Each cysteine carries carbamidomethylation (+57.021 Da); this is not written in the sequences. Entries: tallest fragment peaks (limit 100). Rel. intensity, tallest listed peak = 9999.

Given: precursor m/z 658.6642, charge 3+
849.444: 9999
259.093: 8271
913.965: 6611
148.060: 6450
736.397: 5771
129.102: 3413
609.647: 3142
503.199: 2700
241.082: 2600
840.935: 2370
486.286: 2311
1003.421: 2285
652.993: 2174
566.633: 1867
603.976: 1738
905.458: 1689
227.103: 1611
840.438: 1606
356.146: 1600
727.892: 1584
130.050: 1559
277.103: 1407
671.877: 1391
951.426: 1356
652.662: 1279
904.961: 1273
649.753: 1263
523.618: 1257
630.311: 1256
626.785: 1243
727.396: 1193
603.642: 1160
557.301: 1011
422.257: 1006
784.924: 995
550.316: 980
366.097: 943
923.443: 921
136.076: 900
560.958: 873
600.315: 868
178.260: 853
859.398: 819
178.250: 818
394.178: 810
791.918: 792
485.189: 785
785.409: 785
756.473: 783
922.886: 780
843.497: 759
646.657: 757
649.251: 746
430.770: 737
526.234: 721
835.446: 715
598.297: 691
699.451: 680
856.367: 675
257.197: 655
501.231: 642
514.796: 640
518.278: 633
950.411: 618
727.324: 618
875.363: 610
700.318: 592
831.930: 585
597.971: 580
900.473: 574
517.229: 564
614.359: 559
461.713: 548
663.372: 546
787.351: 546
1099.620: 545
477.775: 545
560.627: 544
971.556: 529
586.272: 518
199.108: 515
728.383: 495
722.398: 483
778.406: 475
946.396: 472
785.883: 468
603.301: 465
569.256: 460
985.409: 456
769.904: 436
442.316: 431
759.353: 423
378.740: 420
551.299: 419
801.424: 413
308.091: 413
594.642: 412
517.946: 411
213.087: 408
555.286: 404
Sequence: KKGKGSLGSQGAKDEPEEE (prob. 0.99)
Mods: none
Molecular formula: C81H136N24O33
Calculated mass: 1972.9702 Da
Precursor mass error: +0.3 ppm
Matched intensity: 64%
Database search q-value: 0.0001
Protein's organism: Homo sapiens
Precursor neutral mass: 1972.971 Da
Stretches of unproven order: G3-K4, G5-L7
Fragment assignments:
b17(2+) 849.444
y2-H2O 259.093
b18(2+) 913.965
y1 148.060
b15(2+) 736.397
b2(2+) 129.102
y4 503.199
b17-NH3(2+) 840.935
b10(2+) 486.286
y9 1003.421
precursor-NH3(3+) 652.993
b18-NH3(2+) 905.458
EP internal 227.103
b17-H2O(2+) 840.438
EPE internal 356.146
b15-H2O(2+) M+1 727.892
y1-H2O 130.050
y2 277.103
b14(2+) 671.877
precursor-H2O(3+) 652.662
b18-H2O(2+) 904.961
b15-H2O(2+) 727.396
b9(2+) 422.257
b16(2+) 784.924
b12(2+) 550.316
y18(2+) 923.443
y17(2+) 859.398
y4-H2O 485.189
b8 756.473
b9 843.497
b7 699.451
b2 257.197
b11(2+) 514.796
y7 875.363
b13(2+) 614.359
b12 1099.620
b10-NH3(2+) 477.775
b10 971.556
EP-CO internal 199.108
y8 946.396
y9-H2O 985.409
b4 442.316
b8(2+) 378.740

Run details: This one is from Homo sapiens. The study examines how ACAD10 and ACAD11 metabolize 4-hydroxy fatty acids and how ACAD10 is internally cleaved during maturation. This dataset contains proteomic analysis of HA-tagged ACAD10 pulled down from HepG2 cells, used to map the internal cleavage site of ACAD10 by searching with trypsin or GluC (semi-specific) digestion settings. Cleavage enzyme: Glu-C. The peptide ions were fragmented by HCD; the mass spectrometer was Orbitrap Fusion Lumos.